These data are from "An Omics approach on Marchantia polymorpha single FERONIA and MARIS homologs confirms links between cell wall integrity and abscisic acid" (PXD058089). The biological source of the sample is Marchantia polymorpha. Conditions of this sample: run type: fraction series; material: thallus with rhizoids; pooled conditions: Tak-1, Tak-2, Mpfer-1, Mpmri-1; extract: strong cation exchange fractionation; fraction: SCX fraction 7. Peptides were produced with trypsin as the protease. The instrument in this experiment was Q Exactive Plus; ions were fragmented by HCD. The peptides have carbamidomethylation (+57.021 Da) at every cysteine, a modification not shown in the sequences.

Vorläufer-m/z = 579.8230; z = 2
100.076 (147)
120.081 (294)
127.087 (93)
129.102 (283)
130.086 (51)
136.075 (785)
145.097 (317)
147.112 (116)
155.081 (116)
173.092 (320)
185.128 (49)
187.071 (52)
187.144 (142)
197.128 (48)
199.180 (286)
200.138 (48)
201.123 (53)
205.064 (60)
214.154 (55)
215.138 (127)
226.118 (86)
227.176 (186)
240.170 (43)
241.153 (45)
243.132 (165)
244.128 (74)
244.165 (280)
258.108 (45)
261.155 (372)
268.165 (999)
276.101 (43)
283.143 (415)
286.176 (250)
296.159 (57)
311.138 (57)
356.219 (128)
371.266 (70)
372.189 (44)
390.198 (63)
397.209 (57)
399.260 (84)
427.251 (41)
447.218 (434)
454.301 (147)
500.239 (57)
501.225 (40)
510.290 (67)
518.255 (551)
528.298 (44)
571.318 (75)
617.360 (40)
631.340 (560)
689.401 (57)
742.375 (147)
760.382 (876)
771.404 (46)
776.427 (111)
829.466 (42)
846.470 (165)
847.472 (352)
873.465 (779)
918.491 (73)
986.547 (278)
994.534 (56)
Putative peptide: ATLLELAGENK (confidence 99%)
Formula: C50H87N13O18 | Monoisotopic mass: 1157.6292 Da | Observed mass: 1157.631 Da
Fragment ions:
- 129.102: y1-H2O
- 130.086: y1-NH3
- 145.097: a2
- 147.112: y1
- 155.081: b2-H2O
- 173.092: b2
- 185.128: LA internal
- 187.071: GE internal
- 187.144: TL-CO internal
- 197.128: TL-H2O internal
- 199.180: LL-CO internal
- 215.138: TL internal
- 227.176: LL internal
- 243.132: LE internal
- 244.128: y2-NH3
- 258.108: AGE internal
- 261.155: y2
- 268.165: b3-H2O
- 286.176: b3
- 356.219: LLE internal
- 371.266: a4
- 372.189: y3-H2O
- 390.198: y3
- 399.260: b4
- 427.251: LELA internal
- 447.218: y4
- 501.225: y5-NH3
- 510.290: b5-H2O
- 518.255: y5
- 528.298: b5
- 631.340: y6
- 742.375: y7-H2O
- 760.382: y7
- 873.465: y8
- 986.547: y9